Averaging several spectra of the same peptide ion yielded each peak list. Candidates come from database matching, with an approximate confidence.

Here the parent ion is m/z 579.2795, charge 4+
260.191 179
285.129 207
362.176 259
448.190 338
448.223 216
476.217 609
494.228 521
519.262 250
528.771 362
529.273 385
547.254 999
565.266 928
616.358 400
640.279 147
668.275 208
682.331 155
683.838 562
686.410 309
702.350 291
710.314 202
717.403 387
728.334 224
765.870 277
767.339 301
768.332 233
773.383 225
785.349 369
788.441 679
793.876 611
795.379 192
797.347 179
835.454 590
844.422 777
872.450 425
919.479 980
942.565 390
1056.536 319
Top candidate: ELHNAYGYYFHMATADGLLK
Match probability: 99%
Modifications: none; Chemical formula: C107H152N26O30S; Intensity explained: 67%; Order taken from the database: E1-N4, Y9-F10, A15-L18, L19-K20
Matched peaks:
260.191  y2
616.358  y6
717.403  y7
788.441  y8
919.479  y9
1056.536  y10
528.771  y10++
683.838  y12++
793.876  y14++
494.228  b4
565.266  b5
785.349  b7
362.176  b3-H2O
476.217  b4-H2O
547.254  b5-H2O
710.314  b6-H2O
767.339  b7-H2O
285.129  internal FH
448.190  internal YFH
529.273  y10++ 13C
768.332  b7-H2O 13C

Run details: The analysed material came from Zea mays. Fragmentation technique: CID.